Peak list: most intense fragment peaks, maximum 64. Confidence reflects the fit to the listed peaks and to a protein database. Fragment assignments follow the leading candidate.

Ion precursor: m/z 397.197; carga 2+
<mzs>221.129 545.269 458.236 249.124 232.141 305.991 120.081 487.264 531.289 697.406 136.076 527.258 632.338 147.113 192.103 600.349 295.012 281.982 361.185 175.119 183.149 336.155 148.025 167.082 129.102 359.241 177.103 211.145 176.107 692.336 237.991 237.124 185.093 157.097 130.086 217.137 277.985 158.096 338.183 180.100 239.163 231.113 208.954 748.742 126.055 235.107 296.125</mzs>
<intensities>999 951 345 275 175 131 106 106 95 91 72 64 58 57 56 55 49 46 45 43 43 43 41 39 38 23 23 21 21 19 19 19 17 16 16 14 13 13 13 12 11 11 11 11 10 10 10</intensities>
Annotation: 120.081 = imm(F); 157.097 = int. SP-CO; 167.082 = int. SP-H2O; 175.119 = y1; 185.093 = int. SP; 221.129 = a2; 231.113 = b2-H2O; 232.141 = y2; 235.107 = int. FS; 249.124 = b2; 336.155 = b3; 361.185 = y3; 458.236 = y4; 527.258 = y5-H2O; 545.269 = y5; 692.336 = y6
Assignment: TFSPEGR
How sure: very high
PTMs: none; Chemical formula: C34H52N10O12; Cleavages seen: 6 of 6; Measured neutral mass: 792.379 Da

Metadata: The sample under study is from Homo sapiens. Fragmentation | HCD.